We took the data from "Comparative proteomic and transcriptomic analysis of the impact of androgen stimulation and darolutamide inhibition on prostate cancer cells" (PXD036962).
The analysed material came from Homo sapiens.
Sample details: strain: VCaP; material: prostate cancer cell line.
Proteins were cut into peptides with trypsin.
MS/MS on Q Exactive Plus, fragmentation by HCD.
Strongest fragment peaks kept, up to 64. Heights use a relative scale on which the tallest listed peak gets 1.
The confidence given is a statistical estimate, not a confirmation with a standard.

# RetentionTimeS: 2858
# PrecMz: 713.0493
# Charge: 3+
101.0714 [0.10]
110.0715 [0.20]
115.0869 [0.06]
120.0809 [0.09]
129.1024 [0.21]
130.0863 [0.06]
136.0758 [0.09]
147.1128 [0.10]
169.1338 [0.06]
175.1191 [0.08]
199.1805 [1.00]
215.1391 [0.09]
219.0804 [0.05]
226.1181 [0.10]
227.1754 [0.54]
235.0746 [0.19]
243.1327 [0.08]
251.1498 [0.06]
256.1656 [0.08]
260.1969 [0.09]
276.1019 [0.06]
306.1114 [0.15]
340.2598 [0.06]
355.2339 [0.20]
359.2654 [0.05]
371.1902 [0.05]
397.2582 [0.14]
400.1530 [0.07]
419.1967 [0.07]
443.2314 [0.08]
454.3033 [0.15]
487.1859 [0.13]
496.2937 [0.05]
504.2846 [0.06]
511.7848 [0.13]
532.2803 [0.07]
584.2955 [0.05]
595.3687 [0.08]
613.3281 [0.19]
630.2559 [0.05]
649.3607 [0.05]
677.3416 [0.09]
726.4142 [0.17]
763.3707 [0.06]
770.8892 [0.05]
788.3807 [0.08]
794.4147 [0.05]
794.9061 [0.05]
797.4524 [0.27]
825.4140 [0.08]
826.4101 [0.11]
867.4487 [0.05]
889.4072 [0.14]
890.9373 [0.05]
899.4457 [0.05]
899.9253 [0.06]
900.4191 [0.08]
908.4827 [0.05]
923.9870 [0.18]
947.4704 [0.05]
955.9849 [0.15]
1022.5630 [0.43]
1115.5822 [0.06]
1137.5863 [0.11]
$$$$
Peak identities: 147.1128 (y1), 260.1969 (y2), 397.2582 (y3), 613.3281 (y5), 726.4142 (y6), 797.4524 (y7), 1022.5630 (y9), 511.7848 (y9²⁺), 1137.5863 (y10), 770.8892 (y13²⁺), 899.4457 (y15²⁺), 955.9849 (y16²⁺), 227.1754 (b2), 340.2598 (b3), 1115.5822 (b9), 129.1024 (y1-H2O), 130.0863 (y1-NH3), 908.4827 (y8-NH3), 826.4101 (y14-NH3²⁺), 867.4487 (y15-CH4SO²⁺), 890.9373 (y15-NH3²⁺), 923.9870 (y16-CH4SO²⁺), 947.4704 (y16-NH3²⁺), 199.1805 (a2), 215.1391 (int(LE-CO)), 226.1181 (int(PQ)), 243.1327 (int(LE)), 251.1498 (int(HL)), 276.1019 (int(QM(+15.99))), 371.1902 (int(LEQ)), 101.0714 (immonium Q), 110.0715 (immonium H)
Best hit: LILEQM(+15.99)QKDPQALSEHLK
Probability: 0.99
Could also be: none found
Molecular formula: C93H157N25O30S
Theoretical neutral mass: 2136.1249 Da
Share of listed intensity explained: 65%
Backbone bonds with an ion: 11 of 17
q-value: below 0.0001
Residues whose order the peaks leave open: E4-Q5, M6-K8, P10-Q11, S14-E15